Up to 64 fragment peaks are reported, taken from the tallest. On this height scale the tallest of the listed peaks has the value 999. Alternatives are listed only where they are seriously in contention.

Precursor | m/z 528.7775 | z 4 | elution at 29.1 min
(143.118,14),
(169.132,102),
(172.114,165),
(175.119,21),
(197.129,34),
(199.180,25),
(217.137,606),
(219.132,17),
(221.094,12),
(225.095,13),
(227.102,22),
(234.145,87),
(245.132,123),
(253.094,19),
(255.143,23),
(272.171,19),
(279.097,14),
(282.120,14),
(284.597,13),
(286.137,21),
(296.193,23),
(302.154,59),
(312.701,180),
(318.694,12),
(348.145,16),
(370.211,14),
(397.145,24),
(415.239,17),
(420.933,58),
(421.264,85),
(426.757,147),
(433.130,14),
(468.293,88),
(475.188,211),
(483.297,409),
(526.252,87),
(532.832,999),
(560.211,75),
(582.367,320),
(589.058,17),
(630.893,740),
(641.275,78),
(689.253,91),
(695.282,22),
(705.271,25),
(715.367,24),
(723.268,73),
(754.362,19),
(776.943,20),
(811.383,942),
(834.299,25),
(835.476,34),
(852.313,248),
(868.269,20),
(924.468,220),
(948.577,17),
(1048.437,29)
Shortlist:
1) YGSHDYEPVVLIDRPVPR (99%)
Mods: none
Molecular formula: C96H146N26O28
Calculated monoisotopic mass: 2111.0800 Da
Error: +0.4 ppm
Cleavages seen: 13 of 17
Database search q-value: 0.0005
Observed mass: 2111.081 Da
Fragment matches: 169.13 = PV-CO internal; 175.12 = y_1+; 197.13 = PV internal; 221.09 = b_2+; 227.10 = EP internal; 253.09 = HD internal; 255.14 = y_2-NH3+; 272.17 = y_2+; 279.10 = DY internal; 282.12 = GSH internal; 312.70 = y_5++; 370.21 = y_6++; 397.15 = GSHD internal; 420.93 = y_11+++; 421.26 = y_11+++ isotope; 426.76 = y_7++; 468.29 = y_4+; 475.19 = b_8++; 483.30 = y_8++; 532.83 = y_9++; 560.21 = b_5+; 582.37 = y_10++; 630.89 = y_11++; 695.28 = a_6+; 705.27 = b_6-H2O+; 723.27 = b_6+; 776.94 = y_13++; 834.30 = b_7-H2O+; 835.48 = y_7-NH3+; 852.31 = b_7+; 1048.44 = b_9+
Apparently also in the isolation window: MLGLDYESK [z=2] - 234.15 = y_2+; 245.13 = b_2+; 302.15 = b_3+; 415.24 = b_4+; 526.25 = y_4+; 641.28 = y_5+; 754.36 = y_6+; 811.38 = y_7+; 924.47 = y_8+

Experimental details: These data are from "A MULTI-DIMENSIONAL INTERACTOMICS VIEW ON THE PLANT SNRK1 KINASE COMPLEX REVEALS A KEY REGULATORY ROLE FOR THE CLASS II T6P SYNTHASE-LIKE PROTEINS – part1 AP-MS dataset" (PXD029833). This sample is of Arabidopsis thaliana origin. Peptides were produced with trypsin as the protease.